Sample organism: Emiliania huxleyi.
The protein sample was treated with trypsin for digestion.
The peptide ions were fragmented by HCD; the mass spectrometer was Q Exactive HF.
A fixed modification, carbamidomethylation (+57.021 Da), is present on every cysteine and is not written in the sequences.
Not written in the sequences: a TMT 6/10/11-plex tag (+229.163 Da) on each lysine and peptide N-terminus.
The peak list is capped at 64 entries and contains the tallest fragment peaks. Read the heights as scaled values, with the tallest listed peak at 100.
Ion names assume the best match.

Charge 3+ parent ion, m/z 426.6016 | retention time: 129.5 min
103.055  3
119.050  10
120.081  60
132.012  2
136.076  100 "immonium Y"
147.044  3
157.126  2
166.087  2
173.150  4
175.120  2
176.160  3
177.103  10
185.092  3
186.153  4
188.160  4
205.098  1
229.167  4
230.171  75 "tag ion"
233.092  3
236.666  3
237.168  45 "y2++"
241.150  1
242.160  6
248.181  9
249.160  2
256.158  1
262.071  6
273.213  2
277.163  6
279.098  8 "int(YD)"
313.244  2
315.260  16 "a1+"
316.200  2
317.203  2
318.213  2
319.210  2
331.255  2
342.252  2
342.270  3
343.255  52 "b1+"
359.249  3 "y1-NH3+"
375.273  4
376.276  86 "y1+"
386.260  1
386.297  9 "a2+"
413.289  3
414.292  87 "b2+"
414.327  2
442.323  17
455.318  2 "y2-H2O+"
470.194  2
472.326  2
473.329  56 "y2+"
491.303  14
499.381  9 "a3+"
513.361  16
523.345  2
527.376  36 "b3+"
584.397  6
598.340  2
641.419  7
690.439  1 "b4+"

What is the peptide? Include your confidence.
LAIYDPK (very high, 98%)